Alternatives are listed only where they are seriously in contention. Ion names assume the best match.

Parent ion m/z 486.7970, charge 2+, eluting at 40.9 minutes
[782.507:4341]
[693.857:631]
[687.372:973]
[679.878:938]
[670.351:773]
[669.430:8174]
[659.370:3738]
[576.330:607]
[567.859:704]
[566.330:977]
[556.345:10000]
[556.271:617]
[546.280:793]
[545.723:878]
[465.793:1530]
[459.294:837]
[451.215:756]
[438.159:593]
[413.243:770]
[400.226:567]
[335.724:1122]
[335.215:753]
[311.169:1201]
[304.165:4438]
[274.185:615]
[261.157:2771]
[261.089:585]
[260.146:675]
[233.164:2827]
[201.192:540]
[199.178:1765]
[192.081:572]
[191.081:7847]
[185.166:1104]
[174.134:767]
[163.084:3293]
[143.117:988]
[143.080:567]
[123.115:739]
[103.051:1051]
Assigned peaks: y4 459.294; y5 +P 556.345; y6 +I 669.430; y6(2+) 335.215; y7 +I 782.507; b1 +[Carbamyl]-F 191.081; b2 +I 304.165; a1 163.084; internal-PNV 311.169
Top candidate: [Carbamyl]-FIIPNVVK, probability 90%
Modifications: carbamylation on the N-terminus
Chemical formula: C47H77N11O11
Calculated monoisotopic mass: 971.5804 Da
Precursor mass error: -1.0 ppm
Intensity explained: 56%
Bond coverage: 4 of 7
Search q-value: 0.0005
Source protein: L-lactate dehydrogenase A chain (LDHA, P00338)
Position in protein: 119-126
Species: Homo sapiens

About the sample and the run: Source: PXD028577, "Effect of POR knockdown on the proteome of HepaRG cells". Sampled organism(s): Homo sapiens. Recorded for this sample: strain: HepaRG; material: differentiated HepaRG cells. Protease: trypsin. MS instrument: 6550 iFunnel Q-TOF LC/MS.